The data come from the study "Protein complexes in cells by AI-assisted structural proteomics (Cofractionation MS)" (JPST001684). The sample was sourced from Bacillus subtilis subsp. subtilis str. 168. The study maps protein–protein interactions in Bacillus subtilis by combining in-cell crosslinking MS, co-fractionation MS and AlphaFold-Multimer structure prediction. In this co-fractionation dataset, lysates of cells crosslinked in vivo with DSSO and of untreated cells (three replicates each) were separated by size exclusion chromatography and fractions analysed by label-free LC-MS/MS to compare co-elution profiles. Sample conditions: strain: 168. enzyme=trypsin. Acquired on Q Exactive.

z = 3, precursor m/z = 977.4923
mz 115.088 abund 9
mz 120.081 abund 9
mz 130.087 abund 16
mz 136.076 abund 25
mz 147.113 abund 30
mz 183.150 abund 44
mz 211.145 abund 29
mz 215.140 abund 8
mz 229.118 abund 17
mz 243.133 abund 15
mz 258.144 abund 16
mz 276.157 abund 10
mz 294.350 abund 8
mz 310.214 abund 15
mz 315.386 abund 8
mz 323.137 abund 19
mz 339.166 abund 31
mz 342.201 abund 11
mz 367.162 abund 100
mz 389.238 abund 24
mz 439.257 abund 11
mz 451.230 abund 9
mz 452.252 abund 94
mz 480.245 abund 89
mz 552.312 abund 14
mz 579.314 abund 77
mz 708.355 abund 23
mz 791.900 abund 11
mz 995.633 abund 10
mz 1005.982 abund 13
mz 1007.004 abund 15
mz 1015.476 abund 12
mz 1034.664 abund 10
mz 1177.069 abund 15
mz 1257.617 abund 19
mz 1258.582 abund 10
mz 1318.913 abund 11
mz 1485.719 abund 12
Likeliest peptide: [Gln->pyro-Glu]-QGTPLVEIVSEPDIRTPEEAYAYLEK
ID confidence: probable, 90%
Modifications: cyclisation to pyroglutamate on the N-terminus
Theoretical neutral mass: 2929.4597 Da
Mass error: -1.6 ppm
Cleavages seen: 10 of 25
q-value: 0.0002
Observed mass: 2929.455 Da
Order not fixed by the main ion series: Q1-P4, I8-V9, S10-D13, I14-A22
Fragment annotation:
mz 115.088 abund 9 <?>
mz 120.081 abund 9 <?>
mz 130.087 abund 16 <y1-NH3>
mz 136.076 abund 25 <imm. Y>
mz 147.113 abund 30 <y1>
mz 183.150 abund 44 <int. PL-CO>
mz 211.145 abund 29 <int. PL>
mz 215.140 abund 8 <int. EI-CO>
mz 229.118 abund 17 <int. VE>
mz 243.133 abund 15 <int. EI>
mz 258.144 abund 16 <y2-H2O>
mz 276.157 abund 10 <y2>
mz 294.350 abund 8 <?>
mz 310.214 abund 15 <int. PLV>
mz 315.386 abund 8 <?>
mz 323.137 abund 19 <?>
mz 339.166 abund 31 <a4>
mz 342.201 abund 11 <int. LVE>
mz 367.162 abund 100 <b4>
mz 389.238 abund 24 <y3>
mz 439.257 abund 11 <int. PLVE>
mz 451.230 abund 9 <?>
mz 452.252 abund 94 <a5>
mz 480.245 abund 89 <b5>
mz 552.312 abund 14 <y4>
mz 579.314 abund 77 <b6>
mz 708.355 abund 23 <b7>
mz 791.900 abund 11 <y13++>
mz 995.633 abund 10 <?>
mz 1005.982 abund 13 <y17++>
mz 1007.004 abund 15 <?>
mz 1015.476 abund 12 <?>
mz 1034.664 abund 10 <?>
mz 1177.069 abund 15 <?>
mz 1257.617 abund 19 <?>
mz 1258.582 abund 10 <?>
mz 1318.913 abund 11 <?>
mz 1485.719 abund 12 <?>